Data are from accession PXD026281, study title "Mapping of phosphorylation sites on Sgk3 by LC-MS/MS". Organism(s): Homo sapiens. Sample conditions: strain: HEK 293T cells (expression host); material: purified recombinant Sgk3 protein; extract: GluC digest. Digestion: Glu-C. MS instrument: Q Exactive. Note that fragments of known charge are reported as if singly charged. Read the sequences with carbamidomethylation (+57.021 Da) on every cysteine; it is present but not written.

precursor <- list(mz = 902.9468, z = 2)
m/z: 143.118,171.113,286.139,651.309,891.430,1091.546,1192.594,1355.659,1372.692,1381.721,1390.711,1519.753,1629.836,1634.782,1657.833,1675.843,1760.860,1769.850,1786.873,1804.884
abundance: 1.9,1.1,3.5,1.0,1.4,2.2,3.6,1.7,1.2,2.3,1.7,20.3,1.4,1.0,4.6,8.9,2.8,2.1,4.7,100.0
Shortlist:
1. GIDFYTSITRARFEE (prob. 90%)
Elemental formula: C81H121N21O26
Precursor mass error: -0.1 ppm
Share of listed intensity explained: 88%
Bonds covered: 6 of 14
Order not shown by the fragments: G1-I2, Y5-R10, A11-R12, F13-E14
Fragment annotation: 143.118 [a2], 171.113 [b2], 286.139 [b3], 651.309 [y5], 891.430 [y7-NH3], 1091.546 [y9-NH3], 1192.594 [y10-NH3], 1355.659 [y11-NH3], 1372.692 [y11], 1381.721 [b12], 1519.753 [y12], 1629.836 [a14], 1634.782 [y13], 1657.833 [b14], 1804.884 [precursor]